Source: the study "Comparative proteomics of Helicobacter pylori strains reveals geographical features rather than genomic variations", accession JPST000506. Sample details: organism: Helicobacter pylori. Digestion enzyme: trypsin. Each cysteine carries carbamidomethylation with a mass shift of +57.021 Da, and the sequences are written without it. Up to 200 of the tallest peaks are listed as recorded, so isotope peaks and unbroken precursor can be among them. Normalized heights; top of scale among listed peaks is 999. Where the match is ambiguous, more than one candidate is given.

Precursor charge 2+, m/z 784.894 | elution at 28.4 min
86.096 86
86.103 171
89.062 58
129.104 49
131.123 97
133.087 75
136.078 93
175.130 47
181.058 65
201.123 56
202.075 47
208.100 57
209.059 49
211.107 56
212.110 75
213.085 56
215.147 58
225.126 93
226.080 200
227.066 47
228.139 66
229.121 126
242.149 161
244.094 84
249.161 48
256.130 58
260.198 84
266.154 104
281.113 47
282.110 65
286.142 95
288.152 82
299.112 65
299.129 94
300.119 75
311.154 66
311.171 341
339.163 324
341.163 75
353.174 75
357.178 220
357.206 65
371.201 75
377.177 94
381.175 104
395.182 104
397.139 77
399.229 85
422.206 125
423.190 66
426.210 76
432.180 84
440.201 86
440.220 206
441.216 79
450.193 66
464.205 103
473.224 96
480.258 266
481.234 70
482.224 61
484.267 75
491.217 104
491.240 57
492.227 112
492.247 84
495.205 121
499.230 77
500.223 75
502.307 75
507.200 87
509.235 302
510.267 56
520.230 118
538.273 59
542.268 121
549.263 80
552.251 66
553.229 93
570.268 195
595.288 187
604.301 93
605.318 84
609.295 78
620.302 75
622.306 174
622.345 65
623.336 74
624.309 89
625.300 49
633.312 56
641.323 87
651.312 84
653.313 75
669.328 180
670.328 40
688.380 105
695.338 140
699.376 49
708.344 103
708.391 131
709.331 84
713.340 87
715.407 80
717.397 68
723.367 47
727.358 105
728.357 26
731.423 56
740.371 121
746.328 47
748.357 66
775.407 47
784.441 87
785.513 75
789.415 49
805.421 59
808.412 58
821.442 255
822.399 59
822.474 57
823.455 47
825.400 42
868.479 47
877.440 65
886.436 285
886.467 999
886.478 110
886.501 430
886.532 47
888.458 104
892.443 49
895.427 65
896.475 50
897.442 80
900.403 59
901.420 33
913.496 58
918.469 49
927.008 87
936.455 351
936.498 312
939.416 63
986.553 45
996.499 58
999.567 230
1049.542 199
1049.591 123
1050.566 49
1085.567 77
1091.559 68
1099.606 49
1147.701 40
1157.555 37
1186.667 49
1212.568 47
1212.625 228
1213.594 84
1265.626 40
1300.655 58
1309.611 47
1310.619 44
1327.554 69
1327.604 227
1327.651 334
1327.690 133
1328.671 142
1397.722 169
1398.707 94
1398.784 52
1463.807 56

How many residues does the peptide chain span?
Number of residues: 13.

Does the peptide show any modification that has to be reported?
No, none.

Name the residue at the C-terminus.
Arginine [R].

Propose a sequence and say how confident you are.
LQDYIDLLDSFAR
P(correct): 0.99

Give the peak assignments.
86.10 = Imm-L/I; 136.08 = Imm-Y; 225.13 = b2-NH3+; 242.15 = b2+; 339.16 = b3-H2O+; 357.18 = b3+; 480.26 = y4+; 492.25 = a4+; 520.23 = b4+; 595.29 = y5+; 633.31 = b5+; 748.36 = b6+; 821.44 = y7+; 918.47 = y8-H2O+; 1049.54 = y9+; 1212.63 = y10+; 1327.65 = y11+

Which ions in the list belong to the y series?
y4, y5, y7, y9, y10 and y11.